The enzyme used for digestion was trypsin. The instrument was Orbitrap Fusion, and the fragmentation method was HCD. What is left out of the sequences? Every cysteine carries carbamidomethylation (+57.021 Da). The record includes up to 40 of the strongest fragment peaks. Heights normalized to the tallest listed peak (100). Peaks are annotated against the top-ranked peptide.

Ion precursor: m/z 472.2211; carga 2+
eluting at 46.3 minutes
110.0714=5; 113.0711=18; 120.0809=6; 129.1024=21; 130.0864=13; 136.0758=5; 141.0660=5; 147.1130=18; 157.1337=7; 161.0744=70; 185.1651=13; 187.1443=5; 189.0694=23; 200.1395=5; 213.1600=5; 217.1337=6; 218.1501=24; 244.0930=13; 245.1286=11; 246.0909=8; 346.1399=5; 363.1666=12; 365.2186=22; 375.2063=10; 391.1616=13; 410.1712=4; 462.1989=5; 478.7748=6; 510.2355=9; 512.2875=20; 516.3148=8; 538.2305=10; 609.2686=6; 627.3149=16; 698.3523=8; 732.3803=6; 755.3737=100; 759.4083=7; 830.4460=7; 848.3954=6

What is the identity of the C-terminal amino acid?
The residue is lysine (K).

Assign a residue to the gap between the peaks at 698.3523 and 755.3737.
gap=57.0214; residue=glycine (G); residue mass=57.0215

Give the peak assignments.
147.11,y1
218.15,y2
365.22,y3
512.29,y4
627.31,y5
698.35,y6
755.37,y7
189.07,b2
246.09,b3
129.10,y1-H2O
130.09,y1-NH3
200.14,y2-H2O
161.07,a2
244.09,internal GAD
391.16,internal GADF
410.17,internal DFF
120.08,immonium F

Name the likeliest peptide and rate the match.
{"GMGADFFAK": 0.99}

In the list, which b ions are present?
b2 and b3.

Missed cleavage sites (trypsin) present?
Missed sites: 0.